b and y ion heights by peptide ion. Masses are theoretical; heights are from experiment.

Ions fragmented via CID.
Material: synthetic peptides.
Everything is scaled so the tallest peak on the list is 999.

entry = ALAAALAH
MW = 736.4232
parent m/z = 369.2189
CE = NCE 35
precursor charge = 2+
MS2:
185.128=380 <b2>
227.114=30 <y2>
256.166=130 <b3>
277.158=40 <y6^2>
327.203=100 <b4>
333.700=30 <y7^2>
340.198=80 <y3>
398.240=50 <b5>
411.235=160 <y4>
482.272=200 <y5>
511.324=30 <b6>
553.309=999 <y6>
//

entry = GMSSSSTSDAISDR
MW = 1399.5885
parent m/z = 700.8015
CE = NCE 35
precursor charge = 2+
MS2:
276.101=70 <b3>
290.146=90 <y2>
363.133=30 <b4>
377.178=999 <y3>
432.707=20 <y8^2>
450.165=110 <b5>
476.223=10 <y9^2>
490.262=350 <y4>
519.739=100 <y10^2>
537.197=90 <b6>
561.299=220 <y5>
563.255=210 <y11^2>
606.771=569 <y12^2>
638.245=80 <b7>
672.291=50 <y13^2>
676.326=410 <y6>
725.277=50 <b8>
763.358=649 <y7>
840.304=150 <b9>
864.406=649 <y8>
911.341=160 <b10>
951.438=799 <y9>
1024.425=549 <b11>
1038.470=390 <y10>
1111.457=70 <b12>
1125.502=220 <y11>
1212.534=160 <y12>
1226.484=70 <b13>
//

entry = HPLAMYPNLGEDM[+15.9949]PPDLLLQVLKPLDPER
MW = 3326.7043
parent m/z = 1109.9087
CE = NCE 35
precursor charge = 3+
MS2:
401.214=548 <y3>
405.702=20 <b7^2>
419.240=20 <b4>
427.740=20 <y7^2>
462.723=39 <b8^2>
516.241=59 <y4>
533.816=39 <y9^2>
550.281=20 <b5>
629.325=39 <y5>
654.388=39 <y11^2>
669.811=59 <b12^2>
710.930=20 <y12^2>
713.344=157 <b6>
726.378=529 <y6>
743.329=39 <b13^2>
767.472=255 <y13^2>
791.855=39 <b14^2>
810.397=59 <b7>
824.985=59 <y14^2>
854.473=274 <y7>
873.512=39 <y15^2>
897.895=98 <b16^2>
922.038=313 <y16^2>
924.440=59 <b8>
954.437=137 <b17^2>
967.557=235 <y8>
995.556=450 <y17^2>
1010.979=118 <b18^2>
1037.524=137 <b9>
1053.069=137 <y18^2>
1066.625=196 <y9>
1067.521=235 <b19^2>
1094.545=78 <b10>
1117.590=39 <y19^2>
1131.550=59 <b20^2>
1146.101=157 <y20^2>
1181.084=98 <b21^2>
1194.684=118 <y10>
1202.643=39 <y21^2>
1223.588=98 <b11>
1237.627=196 <b22^2>
1259.665=78 <y22^2>
1301.674=39 <b23^2>
1307.768=333 <y11>
1338.615=137 <b12>
1350.200=39 <b24^2>
1389.723=176 <y24^2>
1406.742=39 <b25^2>
1420.852=118 <y12>
1455.243=999 <y25^2>
1464.256=666 <b26^2>
1485.650=98 <b13>
1490.762=450 <y26^2>
1512.782=20 <b27^2>
1533.936=118 <y13>
1547.304=803 <y27^2>
1577.304=118 <b28^2>
1595.830=78 <y28^2>
1794.783=39 <b16>
1843.069=39 <y16>
1990.104=20 <y17>
//

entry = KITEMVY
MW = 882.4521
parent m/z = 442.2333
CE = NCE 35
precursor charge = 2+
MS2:
182.081=460 <y1>
242.186=10 <b2>
281.150=60 <y2>
343.234=30 <b3>
351.696=60 <b6^2>
412.190=50 <y3>
472.277=40 <b4>
541.233=30 <y4>
603.317=90 <b5>
642.280=20 <y5>
702.385=999 <b6>
//

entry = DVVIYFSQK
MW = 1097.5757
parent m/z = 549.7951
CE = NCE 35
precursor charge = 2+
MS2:
215.103=400 <b2>
275.171=30 <y2>
314.171=559 <b3>
362.203=190 <y3>
427.255=410 <b4>
442.747=260 <y7^2>
492.282=20 <y8^2>
509.272=260 <y4>
590.318=190 <b5>
672.335=849 <y5>
737.387=210 <b6>
785.419=939 <y6>
824.419=40 <b7>
884.488=999 <y7>
952.477=60 <b8>
//

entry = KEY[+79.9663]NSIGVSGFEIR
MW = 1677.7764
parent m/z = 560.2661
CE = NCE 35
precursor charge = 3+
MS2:
175.119=30 <y1>
258.145=10 <b2>
282.661=20 <y4^2>
288.203=130 <y2>
311.171=10 <y5^2>
351.628=40 <b5^2>
354.687=180 <y6^2>
404.222=80 <y7^2>
408.170=130 <b6^2>
417.246=110 <y3>
432.732=230 <y8^2>
436.681=140 <b7^2>
486.215=689 <b8^2>
489.274=50 <y9^2>
501.174=30 <b3>
529.731=999 <b9^2>
532.790=80 <y10^2>
564.314=20 <y4>
589.812=10 <y11^2>
615.217=30 <b4>
621.336=699 <y5>
631.776=50 <b11^2>
696.298=120 <b12^2>
702.249=130 <b5>
708.367=629 <y6>
752.840=110 <b13^2>
775.848=20 <y13^2>
807.436=50 <y7>
815.333=200 <b6>
864.457=320 <y8>
872.355=190 <b7>
971.423=90 <b8>
//

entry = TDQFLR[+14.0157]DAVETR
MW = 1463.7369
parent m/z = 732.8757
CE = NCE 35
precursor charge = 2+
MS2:
276.167=250 <y2>
345.140=20 <b3>
405.209=20 <y3>
492.209=20 <b4>
504.278=30 <y4>
530.775=30 <b9^2>
560.809=20 <y9^2>
575.315=230 <y5>
605.293=30 <b5>
624.838=999 <y10^2>
645.820=20 <b11^2>
682.352=20 <y11^2>
690.342=90 <y6>
775.410=20 <b6>
890.437=200 <b7>
961.474=30 <b8>
973.543=80 <y8>
1060.542=70 <b9>
1120.611=10 <y9>
1189.585=350 <b10>
1290.632=40 <b11>
//

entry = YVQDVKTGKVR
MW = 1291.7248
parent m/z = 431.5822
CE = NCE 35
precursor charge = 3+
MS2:
263.139=80 <b2>
280.679=20 <y5^2>
344.727=30 <y6^2>
391.198=20 <b3>
394.261=140 <y7^2>
451.775=80 <y8^2>
459.304=10 <y4>
506.225=160 <b4>
515.804=999 <y9^2>
560.352=30 <y5>
565.338=90 <y10^2>
//

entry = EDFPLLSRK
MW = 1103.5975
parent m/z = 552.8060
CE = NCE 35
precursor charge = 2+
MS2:
245.077=80 <b2>
357.237=130 <y6^2>
390.246=100 <y3>
392.145=30 <b3>
430.771=999 <y7^2>
488.285=60 <y8^2>
489.198=30 <b4>
503.330=100 <y4>
602.282=10 <b5>
616.414=70 <y5>
713.467=390 <y6>
715.366=20 <b6>
860.535=30 <y7>
958.499=30 <b8>
//

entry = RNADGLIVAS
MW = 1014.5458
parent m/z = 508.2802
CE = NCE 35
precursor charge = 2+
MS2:
177.087=30 <y2>
276.155=30 <y3>
370.706=30 <b7^2>
389.239=20 <y4>
420.240=440 <b8^2>
455.759=999 <b9^2>
627.321=30 <b6>
740.405=160 <b7>
839.473=150 <b8>
//

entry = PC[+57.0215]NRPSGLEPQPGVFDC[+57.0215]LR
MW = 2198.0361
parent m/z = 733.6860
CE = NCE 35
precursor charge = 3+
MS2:
258.091=10 <b2>
355.668=20 <y5^2>
356.663=10 <b6^2>
372.134=20 <b3>
441.716=30 <b8^2>
448.234=70 <y3>
482.239=340 <y8^2>
506.237=280 <b9^2>
528.235=40 <b4>
546.269=20 <y9^2>
554.764=100 <b10^2>
563.261=140 <y4>
594.795=739 <y10^2>
618.793=939 <b11^2>
625.287=20 <b5>
659.316=30 <y11^2>
667.320=40 <b12^2>
695.830=90 <b13^2>
710.329=230 <y5>
712.320=70 <b6>
715.858=80 <y12^2>
744.369=10 <y13^2>
745.364=70 <b14^2>
769.341=20 <b7>
787.885=10 <y14^2>
809.397=70 <y6>
818.899=30 <b15^2>
836.412=30 <y15^2>
866.419=110 <y7>
876.412=40 <b16^2>
882.425=90 <b8>
914.462=30 <y16^2>
963.472=999 <y8>
971.484=60 <y17^2>
1011.468=719 <b9>
1012.969=370 <b18^2>
1051.499=20 <y18^2>
1091.530=30 <y9>
1188.583=100 <y10>
1236.579=170 <b11>
//

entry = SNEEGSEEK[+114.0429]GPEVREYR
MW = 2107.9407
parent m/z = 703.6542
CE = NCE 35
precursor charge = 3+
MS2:
202.082=20 <b2>
234.116=10 <y3^2>
312.167=30 <y4^2>
331.125=80 <b3>
338.182=200 <y2>
361.701=80 <y5^2>
426.222=20 <y6^2>
460.167=60 <b4>
467.225=20 <y3>
474.749=110 <y7^2>
503.259=539 <y8^2>
517.189=20 <b5>
581.236=20 <b10^2>
604.221=90 <b6>
623.326=10 <y4>
624.328=350 <y9^2>
629.763=10 <b11^2>
688.849=250 <y10^2>
694.284=270 <b12^2>
722.394=10 <y5>
733.263=20 <b7>
753.371=250 <y11^2>
796.887=380 <y12^2>
825.398=999 <y13^2>
862.306=30 <b8>
886.390=290 <b15^2>
889.919=639 <y14^2>
954.440=529 <y15^2>
1011.462=10 <y16^2>
1104.444=50 <b9>
1161.465=20 <b10>
//